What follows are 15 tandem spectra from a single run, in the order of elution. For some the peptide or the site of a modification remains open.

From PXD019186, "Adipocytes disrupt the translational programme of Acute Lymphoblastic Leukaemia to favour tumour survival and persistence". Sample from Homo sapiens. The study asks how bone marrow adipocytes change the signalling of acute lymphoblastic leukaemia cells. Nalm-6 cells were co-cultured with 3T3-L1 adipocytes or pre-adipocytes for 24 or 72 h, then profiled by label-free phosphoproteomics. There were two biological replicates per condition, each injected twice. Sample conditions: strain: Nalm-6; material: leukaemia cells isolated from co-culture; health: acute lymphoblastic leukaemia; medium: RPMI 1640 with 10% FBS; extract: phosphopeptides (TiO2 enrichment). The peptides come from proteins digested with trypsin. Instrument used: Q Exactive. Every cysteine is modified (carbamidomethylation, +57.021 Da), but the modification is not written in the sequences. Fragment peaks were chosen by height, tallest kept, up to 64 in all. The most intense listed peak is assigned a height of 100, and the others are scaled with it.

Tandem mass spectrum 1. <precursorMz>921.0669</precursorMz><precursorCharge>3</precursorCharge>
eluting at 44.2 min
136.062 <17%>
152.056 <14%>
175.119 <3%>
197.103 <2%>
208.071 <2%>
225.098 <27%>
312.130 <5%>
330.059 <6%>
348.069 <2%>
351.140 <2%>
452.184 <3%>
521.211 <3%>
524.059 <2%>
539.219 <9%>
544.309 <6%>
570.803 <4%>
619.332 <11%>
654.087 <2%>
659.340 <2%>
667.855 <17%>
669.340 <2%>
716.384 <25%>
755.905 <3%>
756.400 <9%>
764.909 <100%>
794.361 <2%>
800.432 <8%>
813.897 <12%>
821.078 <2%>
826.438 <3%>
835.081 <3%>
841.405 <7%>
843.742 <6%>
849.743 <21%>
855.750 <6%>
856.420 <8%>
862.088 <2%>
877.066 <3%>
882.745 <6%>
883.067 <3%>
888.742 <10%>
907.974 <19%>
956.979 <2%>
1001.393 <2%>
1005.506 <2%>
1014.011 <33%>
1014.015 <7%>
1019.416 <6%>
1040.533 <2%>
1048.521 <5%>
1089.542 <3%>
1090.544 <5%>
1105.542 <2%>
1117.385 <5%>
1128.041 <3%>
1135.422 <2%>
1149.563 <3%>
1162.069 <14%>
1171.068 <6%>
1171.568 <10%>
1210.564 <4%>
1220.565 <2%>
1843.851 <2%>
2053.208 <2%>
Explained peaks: 764.909 y14-H3PO4++ | 225.098 b2 | 716.384 y13-H3PO4++ | 907.974 y17-H3PO4++ | 667.855 y12-H3PO4++ | 813.897 y14++ | 619.332 y11-H3PO4++ | 539.219 b6-H3PO4 | 800.432 y15-H3PO4++ | 1014.015 y19-H3PO4++ | 312.130 b3 | 1117.385 b11-H2O | 570.803 y10-H3PO4++ | 452.184 b5-H2O | 175.119 y1 | 1220.565 y10-H2O | 351.140 b4-H2O | 197.103 a2
Peptide: SHSGTS[+79.9663]PDNTAPPPPPPRPQPS[+79.9663]HSR
ID confidence: low, 40%
Next best: SHSGTS[+79.9663]PDNTAPPPPPPRPQPSHS[+79.9663]R - very low, 30%; SHSGT[+79.9663]SPDNTAPPPPPPRPQPS[+79.9663]HSR - very low, 5%; SHSGT[+79.9663]SPDNTAPPPPPPRPQPSHS[+79.9663]R - very low, 5%
These differ only in where the modification sits.
From protein: RalBP1-associated Eps domain-containing protein 1 (REPS1, Q96D71); Location: 535-559; Measured neutral mass: 2760.179 Da

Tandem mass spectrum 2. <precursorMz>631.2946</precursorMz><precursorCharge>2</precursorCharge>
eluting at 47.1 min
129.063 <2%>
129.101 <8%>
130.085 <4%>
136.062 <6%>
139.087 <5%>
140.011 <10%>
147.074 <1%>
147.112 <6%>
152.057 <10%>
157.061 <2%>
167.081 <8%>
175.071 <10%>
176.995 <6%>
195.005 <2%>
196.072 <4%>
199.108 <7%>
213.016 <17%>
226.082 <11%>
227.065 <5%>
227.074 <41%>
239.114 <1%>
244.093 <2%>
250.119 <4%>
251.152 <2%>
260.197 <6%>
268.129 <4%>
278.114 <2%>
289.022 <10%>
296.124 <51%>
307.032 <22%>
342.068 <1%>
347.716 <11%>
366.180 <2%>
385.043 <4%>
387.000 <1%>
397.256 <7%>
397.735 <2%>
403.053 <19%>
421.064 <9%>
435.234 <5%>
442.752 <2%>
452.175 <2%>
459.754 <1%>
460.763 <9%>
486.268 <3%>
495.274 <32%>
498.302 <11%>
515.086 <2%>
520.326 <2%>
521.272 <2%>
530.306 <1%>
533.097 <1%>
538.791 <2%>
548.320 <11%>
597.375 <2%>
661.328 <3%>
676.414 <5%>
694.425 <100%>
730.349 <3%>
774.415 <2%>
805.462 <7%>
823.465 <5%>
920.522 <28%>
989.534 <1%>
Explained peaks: 495.274 y9-H3PO4++ | 920.522 y8 | 175.071 b2 | 460.763 y8++ | 129.101 y1-H2O | 147.112 y1 | 130.085 y1-NH3 | 538.791 y10-H3PO4++ | 157.061 b2-H2O | 244.093 b3-H3PO4 | 342.068 b3 | 989.534 y9-H3PO4 | 147.074 a2
Peptide: SSS[+79.9663]LSIPHEPK
ID confidence: fairly high, 90%
Theoretical neutral mass: 1260.5751 Da; Backbone bonds with an ion: 3 of 10; From protein: SH3 and multiple ankyrin repeat domains protein 3 (SHANK3, Q9BYB0); Location: 1686-1696; Measured neutral mass: 1260.575 Da

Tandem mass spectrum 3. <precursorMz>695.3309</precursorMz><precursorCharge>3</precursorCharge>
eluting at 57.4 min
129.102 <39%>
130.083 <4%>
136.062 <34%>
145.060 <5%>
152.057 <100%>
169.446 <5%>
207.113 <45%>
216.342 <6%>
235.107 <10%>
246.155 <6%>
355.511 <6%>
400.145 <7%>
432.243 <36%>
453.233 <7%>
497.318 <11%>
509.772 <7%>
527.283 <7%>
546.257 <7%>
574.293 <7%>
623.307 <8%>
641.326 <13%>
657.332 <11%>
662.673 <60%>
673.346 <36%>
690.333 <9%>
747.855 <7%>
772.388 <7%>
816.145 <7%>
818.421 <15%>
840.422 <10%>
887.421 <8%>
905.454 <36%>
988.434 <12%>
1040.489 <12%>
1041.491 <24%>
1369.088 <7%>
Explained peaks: 662.673 precursor-H3PO4+++ | 129.102 y1-H2O | 905.454 y8 | 432.243 y4 | 673.346 y12++ | 818.421 y7 | 641.326 b6-H3PO4 | 690.333 y6 | 574.293 y10++ | 453.233 y8++ | 400.145 b4-H3PO4 | 509.772 y9++
Peptide: NS[+79.9663]SEKLPTELSKEEPSTK
ID confidence: low, 60%
Next best: NSS[+79.9663]EKLPTELSKEEPSTK - very low, 30%
These differ only in where the modification sits.
From protein: Coilin (COIL, P38432); Location: 270-287; Measured neutral mass: 2082.971 Da

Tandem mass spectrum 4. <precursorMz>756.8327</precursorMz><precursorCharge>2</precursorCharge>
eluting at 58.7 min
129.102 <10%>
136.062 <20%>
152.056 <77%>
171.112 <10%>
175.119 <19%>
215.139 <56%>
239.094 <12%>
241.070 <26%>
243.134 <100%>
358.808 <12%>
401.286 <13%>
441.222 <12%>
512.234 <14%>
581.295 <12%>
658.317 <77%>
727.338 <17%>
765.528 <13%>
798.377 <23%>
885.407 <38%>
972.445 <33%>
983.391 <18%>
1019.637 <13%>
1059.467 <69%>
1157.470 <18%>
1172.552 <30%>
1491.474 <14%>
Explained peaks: 243.134 b2 | 658.317 y5 | 1059.467 y10-H3PO4 | 215.139 a2 | 885.407 y8-H3PO4 | 972.445 y9-H3PO4 | 1172.552 y11-H3PO4 | 798.377 y7-H3PO4 | 175.119 y1 | 983.391 y8 | 727.338 y6-H3PO4
Peptide: LELSSSAS[+79.9663]PQEER
ID confidence: high, 99%
Theoretical neutral mass: 1511.6505 Da; Backbone bonds with an ion: 4 of 12; From protein: Activating molecule in BECN1-regulated autophagy protein 1 (AMBRA1, Q9C0C7); Location: 632-644; Measured neutral mass: 1511.651 Da

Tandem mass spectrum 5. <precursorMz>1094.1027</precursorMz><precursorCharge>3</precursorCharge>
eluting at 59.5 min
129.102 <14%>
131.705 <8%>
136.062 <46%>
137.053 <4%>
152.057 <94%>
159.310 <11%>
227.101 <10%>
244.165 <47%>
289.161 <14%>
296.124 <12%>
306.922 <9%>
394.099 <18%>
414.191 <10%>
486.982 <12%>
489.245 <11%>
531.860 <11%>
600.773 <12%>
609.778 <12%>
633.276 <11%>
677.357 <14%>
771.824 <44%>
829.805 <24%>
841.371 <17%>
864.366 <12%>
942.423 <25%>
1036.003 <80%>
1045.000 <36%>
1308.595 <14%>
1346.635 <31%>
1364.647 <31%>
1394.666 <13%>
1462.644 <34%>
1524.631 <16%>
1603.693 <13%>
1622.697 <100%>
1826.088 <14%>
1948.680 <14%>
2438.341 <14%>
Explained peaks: 1622.697 b15 | 942.423 y9-H3PO4 | 829.805 y14++ | 394.099 int(PES[+79.9663]) | 841.371 y8-H3PO4 | 289.161 y2 | 633.276 b12++ | 489.245 y4
Peptide: SSEEVDGQHPAQEEVPES[+79.9663]PQTS[+79.9663]GPEAENR
ID confidence: low, 55%
Next best: none of these - low, 45%
Measured neutral mass: 3279.286 Da

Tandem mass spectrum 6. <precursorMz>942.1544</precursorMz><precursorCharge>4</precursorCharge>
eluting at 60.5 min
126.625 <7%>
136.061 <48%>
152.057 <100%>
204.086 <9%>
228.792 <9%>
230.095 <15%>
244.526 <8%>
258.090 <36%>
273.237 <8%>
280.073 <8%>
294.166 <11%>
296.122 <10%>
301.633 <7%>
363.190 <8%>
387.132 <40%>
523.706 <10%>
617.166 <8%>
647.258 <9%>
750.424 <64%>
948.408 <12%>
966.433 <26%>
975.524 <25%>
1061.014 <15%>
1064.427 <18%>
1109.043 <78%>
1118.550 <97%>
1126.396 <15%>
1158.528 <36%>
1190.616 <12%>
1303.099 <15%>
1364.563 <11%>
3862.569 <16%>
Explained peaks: 750.424 y6 | 387.132 int(PCE) | 1158.528 y21++ | 966.433 b9-H3PO4 | 975.524 y8 | 1064.427 b9 | 1303.099 y23++ | 1061.014 y20-H3PO4++ | 1190.616 y11 | 294.166 b2 | 523.706 b9-H2O++ | 647.258 b5 | 363.190 b3-H3PO4
Peptide: RHS[+79.9663]SVSDSQPCEPPSVGTEYS[+79.9663]QGASPQPQHQLK
ID confidence: very low, 15%
Next best: RHS[+79.9663]SVSDSQPCEPPS[+79.9663]VGTEYSQGASPQPQHQLK - very low, 15%; RHS[+79.9663]SVSDSQPCEPPSVGT[+79.9663]EYSQGASPQPQHQLK - very low, 10%; RHSS[+79.9663]VSDSQPCEPPSVGTEYS[+79.9663]QGASPQPQHQLK - very low, 10%; none of these - low, 50%
These differ only in where the modification sits.
Measured neutral mass: 3764.588 Da

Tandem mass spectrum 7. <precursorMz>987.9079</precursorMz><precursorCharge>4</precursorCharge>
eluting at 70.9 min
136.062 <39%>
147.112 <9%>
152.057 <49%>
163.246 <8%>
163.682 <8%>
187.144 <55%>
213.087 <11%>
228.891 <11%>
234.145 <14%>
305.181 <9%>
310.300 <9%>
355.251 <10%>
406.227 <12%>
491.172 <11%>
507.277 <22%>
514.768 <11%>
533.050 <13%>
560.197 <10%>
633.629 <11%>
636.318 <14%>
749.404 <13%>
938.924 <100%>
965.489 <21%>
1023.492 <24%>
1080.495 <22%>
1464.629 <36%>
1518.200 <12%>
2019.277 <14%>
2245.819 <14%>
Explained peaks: 187.144 a2 | 1464.629 y14-H3PO4 | 1023.492 b9 | 1080.495 y10 | 507.277 y5 | 965.489 y9 | 234.145 y2 | 636.318 y6 | 749.404 y7 | 406.227 y4 | 213.087 int(PD) | 491.172 int(PDYD) | 147.112 y1 | 305.181 y3
Peptide: TINNQHSVESQDNDQPDYDSVAS[+79.9663]DEDTDLETTASK
ID confidence: medium, 80%
Next best: none of these - very low, 20%
Measured neutral mass: 3947.602 Da

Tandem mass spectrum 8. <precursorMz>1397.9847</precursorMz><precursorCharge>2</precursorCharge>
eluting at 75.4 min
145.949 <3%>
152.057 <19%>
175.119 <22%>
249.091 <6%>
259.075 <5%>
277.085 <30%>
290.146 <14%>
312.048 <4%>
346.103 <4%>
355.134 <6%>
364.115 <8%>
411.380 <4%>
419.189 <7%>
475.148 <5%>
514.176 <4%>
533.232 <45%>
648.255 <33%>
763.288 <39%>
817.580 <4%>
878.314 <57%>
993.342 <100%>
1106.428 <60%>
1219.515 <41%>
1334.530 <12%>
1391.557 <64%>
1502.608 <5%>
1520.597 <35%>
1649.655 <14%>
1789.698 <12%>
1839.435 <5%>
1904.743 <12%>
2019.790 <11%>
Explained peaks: 993.342 y8 | 1391.557 y12 | 1106.428 y9 | 878.314 y7 | 533.232 y4 | 1219.515 y10 | 763.288 y6 | 1520.597 y13 | 648.255 y5 | 277.085 b2 | 175.119 y1 | 290.146 y2 | 1649.655 y14 | 1334.530 y11 | 1904.743 y17-H3PO4 | 1789.698 y16-H3PO4 | 364.115 b3 | 419.189 y3 | 249.091 a2 | 1502.608 y13-H2O | 259.075 b2-H2O | 475.148 b4-H2O | 346.103 b3-H2O
Peptide: M[+15.9949]ESEGGADDS[+79.9663]AEEGDLLDDDDNEDR
ID confidence: high, 98%
Theoretical neutral mass: 2793.9556 Da; Backbone bonds with an ion: 16 of 24; From protein: Heterogeneous nuclear ribonucleoproteins C1/C2 (HNRNPC, P07910); Location: 251-275; Measured neutral mass: 2793.955 Da

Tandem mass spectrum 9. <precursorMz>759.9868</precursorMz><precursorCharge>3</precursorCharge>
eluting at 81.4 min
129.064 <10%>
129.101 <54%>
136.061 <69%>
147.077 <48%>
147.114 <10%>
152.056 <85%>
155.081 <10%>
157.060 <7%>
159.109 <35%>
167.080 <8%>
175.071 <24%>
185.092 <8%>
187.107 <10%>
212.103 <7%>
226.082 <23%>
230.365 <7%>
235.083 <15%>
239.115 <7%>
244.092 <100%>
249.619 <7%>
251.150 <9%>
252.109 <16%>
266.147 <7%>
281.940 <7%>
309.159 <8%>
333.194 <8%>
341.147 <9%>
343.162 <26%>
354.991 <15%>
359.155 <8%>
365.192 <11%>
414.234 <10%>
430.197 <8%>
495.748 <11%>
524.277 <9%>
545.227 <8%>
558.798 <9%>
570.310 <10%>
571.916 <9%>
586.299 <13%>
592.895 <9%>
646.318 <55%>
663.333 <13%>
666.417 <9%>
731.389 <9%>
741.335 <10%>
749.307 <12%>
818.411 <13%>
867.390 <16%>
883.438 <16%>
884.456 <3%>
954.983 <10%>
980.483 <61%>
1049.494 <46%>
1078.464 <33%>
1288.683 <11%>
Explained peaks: 244.092 b3-H2O | 980.483 y9-H3PO4 | 646.318 y5 | 129.101 y1-H2O | 147.077 a2 | 1078.464 y9 | 343.162 b4-H2O | 175.071 b2 | 883.438 y8-H3PO4 | 586.299 int(PSSWK) | 147.114 y1 | 430.197 b5-H2O | 333.194 y2 | 359.155 int(SPSS) | 157.060 b2-H2O
Peptide: SSSVSPSSWKS[+79.9663]PPAS[+79.9663]PESWK
ID confidence: low, 40%
Next best: SSSVS[+79.9663]PSSWKSPPAS[+79.9663]PESWK - very low, 20%; SSS[+79.9663]VSPSSWKSPPAS[+79.9663]PESWK - very low, 15%; none of these - very low, 25%
These differ only in where the modification sits.
Measured neutral mass: 2276.939 Da

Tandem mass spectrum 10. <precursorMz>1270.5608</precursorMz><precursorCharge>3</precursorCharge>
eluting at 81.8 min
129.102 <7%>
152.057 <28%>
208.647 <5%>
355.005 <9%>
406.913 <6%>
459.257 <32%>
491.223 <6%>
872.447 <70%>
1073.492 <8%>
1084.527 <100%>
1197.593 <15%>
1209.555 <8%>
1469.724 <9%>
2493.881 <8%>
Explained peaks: 1084.527 y11 | 872.447 y9 | 459.257 y5 | 1469.724 y15 | 129.102 y1-H2O
Peptide: KYTLENKEEGS[+79.9663]LS[+79.9663]DTEADAVSGQLPDPTTNPSAGK
ID confidence: very low, 10%
Next best: KYT[+79.9663]LENKEEGSLS[+79.9663]DTEADAVSGQLPDPTTNPSAGK - very low, 5%; KYT[+79.9663]LENKEEGS[+79.9663]LSDTEADAVSGQLPDPTTNPSAGK - very low, 5%; KYTLENKEEGS[+79.9663]LSDT[+79.9663]EADAVSGQLPDPTTNPSAGK - very low, 5%; none of these - medium, 75%
These differ only in where the modification sits.
Measured neutral mass: 3808.661 Da

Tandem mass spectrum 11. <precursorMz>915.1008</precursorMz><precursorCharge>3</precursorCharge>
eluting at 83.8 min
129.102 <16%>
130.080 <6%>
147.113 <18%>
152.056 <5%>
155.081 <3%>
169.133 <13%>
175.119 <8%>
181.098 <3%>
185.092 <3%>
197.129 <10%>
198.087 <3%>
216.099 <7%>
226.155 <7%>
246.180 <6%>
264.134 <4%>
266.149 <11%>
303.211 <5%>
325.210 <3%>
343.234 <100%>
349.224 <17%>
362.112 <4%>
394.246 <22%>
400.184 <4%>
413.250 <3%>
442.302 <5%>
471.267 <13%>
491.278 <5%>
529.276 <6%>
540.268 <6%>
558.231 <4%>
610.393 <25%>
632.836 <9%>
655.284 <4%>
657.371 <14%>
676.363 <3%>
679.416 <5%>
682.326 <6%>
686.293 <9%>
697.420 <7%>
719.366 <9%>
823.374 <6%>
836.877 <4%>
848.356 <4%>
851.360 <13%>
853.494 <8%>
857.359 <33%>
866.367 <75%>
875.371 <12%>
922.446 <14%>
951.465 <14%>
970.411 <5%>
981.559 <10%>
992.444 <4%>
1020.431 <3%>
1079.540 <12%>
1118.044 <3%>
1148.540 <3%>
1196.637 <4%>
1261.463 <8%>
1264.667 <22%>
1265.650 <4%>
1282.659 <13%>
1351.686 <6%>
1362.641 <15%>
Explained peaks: 343.234 y3 | 610.393 y6 | 1264.667 y12-H2O | 394.246 b4 | 147.113 y1 | 129.102 y1-H2O | 657.371 b7-H3PO4 | 951.465 b9 | 169.133 int(PV-CO) | 1079.540 b10 | 266.149 int(PPA) | 197.129 int(PV) | 981.559 b10-H3PO4 | 632.836 y12-H2O++ | 686.293 int(PPS[+79.9663]PVQ) | 853.494 b9-H3PO4 | 226.155 b2 | 216.099 int(QS) | 697.420 y7 | 1351.686 y13-H3PO4 | 682.326 b13-H3PO4++ | 540.268 b10++ | 246.180 y2 | 491.278 b10-H3PO4++ | 442.302 y4 | 679.416 y7-H2O | 558.231 int(PPS[+79.9663]PV) | 1265.650 y12-NH3 | 400.184 int(PSTN) | 1196.637 b12-H3PO4 | 362.112 int(PPS[+79.9663]) | 198.087 int(QS-H2O) | 676.363 y13-H3PO4++ | 185.092 int(PS) | 1148.540 b11-H2O
Peptide: KPPAPPS[+79.9663]PVQSQS[+79.9663]PSTNWSPAVPVK
ID confidence: low, 40%
Next best: KPPAPPS[+79.9663]PVQSQSPSTNWS[+79.9663]PAVPVK - very low, 20%; KPPAPPS[+79.9663]PVQSQSPST[+79.9663]NWSPAVPVK - very low, 20%; KPPAPPS[+79.9663]PVQSQSPS[+79.9663]TNWSPAVPVK - very low, 15%
These differ only in where the modification sits.
From protein: Serine/arginine repetitive matrix protein 1 (SRRM1, Q8IYB3); Location: 763-787; Measured neutral mass: 2742.281 Da

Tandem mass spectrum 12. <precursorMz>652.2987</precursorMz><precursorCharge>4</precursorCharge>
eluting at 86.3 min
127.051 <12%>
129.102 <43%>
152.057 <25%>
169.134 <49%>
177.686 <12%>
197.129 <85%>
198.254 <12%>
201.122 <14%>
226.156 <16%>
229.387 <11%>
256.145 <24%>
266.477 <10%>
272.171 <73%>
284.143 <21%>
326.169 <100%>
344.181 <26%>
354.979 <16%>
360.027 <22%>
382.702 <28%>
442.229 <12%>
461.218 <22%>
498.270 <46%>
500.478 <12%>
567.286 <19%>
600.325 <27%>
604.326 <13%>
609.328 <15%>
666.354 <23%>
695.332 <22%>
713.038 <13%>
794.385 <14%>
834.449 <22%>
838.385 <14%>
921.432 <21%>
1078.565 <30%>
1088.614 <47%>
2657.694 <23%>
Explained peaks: 272.171 y2 | 498.270 y4 | 1078.565 y10-H3PO4 | 666.354 y6-H3PO4 | 695.332 b7-H3PO4 | 461.218 b9-H3PO4++ | 834.449 y8-H3PO4 | 921.432 b9-H3PO4 | 284.143 y5-H3PO4++ | 567.286 y5-H3PO4 | 226.156 b2 | 794.385 y13++
Peptide: KPSPSES[+79.9663]PEPWKPFPAVS[+79.9663]PEPR
ID confidence: low, 40%
Next best: KPS[+79.9663]PSESPEPWKPFPAVS[+79.9663]PEPR - low, 40%; KPSPS[+79.9663]ESPEPWKPFPAVS[+79.9663]PEPR - very low, 10%
These differ only in where the modification sits.
From protein: Chromosome alignment-maintaining phosphoprotein 1 (CHAMP1, Q96JM3); Location: 280-301; Measured neutral mass: 2605.166 Da

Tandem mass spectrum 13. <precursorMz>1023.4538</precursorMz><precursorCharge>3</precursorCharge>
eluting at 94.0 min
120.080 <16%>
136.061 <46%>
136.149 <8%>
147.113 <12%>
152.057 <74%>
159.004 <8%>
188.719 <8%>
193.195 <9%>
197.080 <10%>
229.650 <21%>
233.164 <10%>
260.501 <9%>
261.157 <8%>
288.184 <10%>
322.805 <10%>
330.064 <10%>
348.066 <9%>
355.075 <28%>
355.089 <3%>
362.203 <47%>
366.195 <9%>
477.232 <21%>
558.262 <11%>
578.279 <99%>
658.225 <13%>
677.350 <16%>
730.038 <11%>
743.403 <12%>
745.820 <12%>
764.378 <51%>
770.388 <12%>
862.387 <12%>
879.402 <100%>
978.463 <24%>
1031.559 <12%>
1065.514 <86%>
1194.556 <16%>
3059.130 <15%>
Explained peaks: 879.402 y8 | 578.279 y5 | 1065.514 y10 | 764.378 y7 | 362.203 y3 | 978.463 y9 | 477.232 y4 | 677.350 y6 | 1194.556 y11 | 120.080 F immonium | 147.113 y1 | 862.387 y8-NH3 | 233.164 a2 | 261.157 b2
Peptide: LFS[+79.9663]GTQISTIAESEDSQESVDSVTDSQK
ID confidence: very low, 25%
Next best: LFSGTQIS[+79.9663]TIAESEDSQESVDSVTDSQK - very low, 20%; LFSGT[+79.9663]QISTIAESEDSQESVDSVTDSQK - very low, 15%; LFSGTQISTIAESEDS[+79.9663]QESVDSVTDSQK - very low, 10%; none of these - very low, 30%
These differ only in where the modification sits.
Measured neutral mass: 3067.340 Da

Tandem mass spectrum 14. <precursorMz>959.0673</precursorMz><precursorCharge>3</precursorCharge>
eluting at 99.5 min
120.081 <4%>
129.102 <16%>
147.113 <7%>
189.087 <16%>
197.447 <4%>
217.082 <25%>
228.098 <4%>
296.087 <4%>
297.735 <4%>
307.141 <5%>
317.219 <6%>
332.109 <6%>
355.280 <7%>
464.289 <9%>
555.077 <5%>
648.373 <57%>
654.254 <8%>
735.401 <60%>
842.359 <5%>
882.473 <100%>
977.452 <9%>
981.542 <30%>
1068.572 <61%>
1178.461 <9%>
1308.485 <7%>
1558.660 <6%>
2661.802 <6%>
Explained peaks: 882.473 y8 | 1068.572 y10 | 735.401 y7 | 648.373 y6 | 981.542 y9 | 217.082 b2 | 189.087 a2 | 129.102 y1-H2O | 1178.461 b11-H3PO4 | 464.289 y4 | 654.254 b12-H3PO4++ | 147.113 y1 | 332.109 b3 | 317.219 y3 | 120.081 F immonium
Peptide: SEDDS[+79.9663]AKFDSNEEDSASVFSPSFGLK
ID confidence: low, 55%
Next best: SEDDSAKFDS[+79.9663]NEEDSASVFSPSFGLK - low, 45%
These differ only in where the modification sits.
From protein: DNA topoisomerase 2-beta (TOP2B, Q02880); Location: 1457-1482; Measured neutral mass: 2874.180 Da

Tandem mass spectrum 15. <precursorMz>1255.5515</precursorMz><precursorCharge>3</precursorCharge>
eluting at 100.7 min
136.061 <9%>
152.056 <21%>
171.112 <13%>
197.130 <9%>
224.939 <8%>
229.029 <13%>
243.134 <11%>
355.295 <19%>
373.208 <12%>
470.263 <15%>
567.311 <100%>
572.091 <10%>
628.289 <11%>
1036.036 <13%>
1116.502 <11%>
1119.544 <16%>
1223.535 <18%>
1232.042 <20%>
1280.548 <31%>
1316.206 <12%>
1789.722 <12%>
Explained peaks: 567.311 y5 | 1232.042 y22-H3PO4++ | 470.263 y4 | 171.112 b2 | 373.208 y3 | 243.134 int(LE) | 197.130 int(VP)
Peptide: GLLEDEADYVVPVEDNDENYIHPTESSS[+79.9663]PPPEK
ID confidence: very low, 30%
Next best: GLLEDEADYVVPVEDNDENYIHPTES[+79.9663]SSPPPEK - very low, 15%; GLLEDEADYVVPVEDNDENYIHPTESS[+79.9663]SPPPEK - very low, 5%; GLLEDEADYVVPVEDNDENYIHPT[+79.9663]ESSSPPPEK - very low, 5%; none of these - low, 45%
These differ only in where the modification sits.
Measured neutral mass: 3763.633 Da